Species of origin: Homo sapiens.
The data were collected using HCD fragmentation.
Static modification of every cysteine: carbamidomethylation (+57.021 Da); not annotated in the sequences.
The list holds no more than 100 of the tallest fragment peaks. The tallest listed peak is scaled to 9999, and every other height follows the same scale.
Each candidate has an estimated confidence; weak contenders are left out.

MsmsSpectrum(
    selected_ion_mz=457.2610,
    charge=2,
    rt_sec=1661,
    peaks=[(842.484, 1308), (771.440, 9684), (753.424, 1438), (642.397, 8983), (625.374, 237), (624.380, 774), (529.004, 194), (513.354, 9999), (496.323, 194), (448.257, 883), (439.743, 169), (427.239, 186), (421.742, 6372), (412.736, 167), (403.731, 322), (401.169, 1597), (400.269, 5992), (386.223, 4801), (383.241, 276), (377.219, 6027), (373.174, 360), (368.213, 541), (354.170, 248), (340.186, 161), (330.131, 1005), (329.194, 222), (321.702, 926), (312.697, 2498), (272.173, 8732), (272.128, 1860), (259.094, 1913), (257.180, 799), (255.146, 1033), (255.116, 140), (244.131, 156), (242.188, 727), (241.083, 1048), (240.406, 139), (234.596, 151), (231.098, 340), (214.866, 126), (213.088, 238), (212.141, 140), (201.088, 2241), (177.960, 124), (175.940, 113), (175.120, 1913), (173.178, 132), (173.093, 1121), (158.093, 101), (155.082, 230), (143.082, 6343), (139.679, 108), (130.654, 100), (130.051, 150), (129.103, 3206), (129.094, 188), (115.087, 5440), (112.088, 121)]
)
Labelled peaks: 175.120 = y1 +R, 272.173 = y2 +P, 400.269 = y3 +K, 513.354 = y4 +L, 257.180 = y4++, 642.397 = y5 +E, 321.702 = y5++, 771.440 = y6 +E, 386.223 = y6++, 842.484 = y7 +A, 421.742 = y7++, 143.082 = b2 +AA, 272.128 = b3 +E, 401.169 = b4 +E, 158.093 = y1-NH3, 255.146 = y2-NH3, 383.241 = y3-NH3, 496.323 = y4-NH3, 624.380 = y5-H2O, 625.374 = y5-NH3, 312.697 = y5-H2O++, 753.424 = y6-H2O, 377.219 = y6-H2O++, 412.736 = y7-H2O++, 115.087 = a2, 244.131 = a3, 373.174 = a4, 448.257 = parent-H2O++, 173.093 = internal AE-CO, 201.088 = internal AE, 231.098 = internal EE-CO, 241.083 = internal EE-H2O, 242.188 = internal LK, 259.094 = internal EE, 330.131 = internal AEE, 112.088 = imm. R-NH3
Match: AAEELKPR
Conf.: 0.99
Molecular formula: C39H68N12O13; Theoretical neutral mass: 912.5029 Da; Explained intensity: 93%; Bond coverage: 7 of 7; From protein: mRNA export factor RAE1 (RAE1, P78406); Neutral mass: 912.507 Da; Order taken from the database: none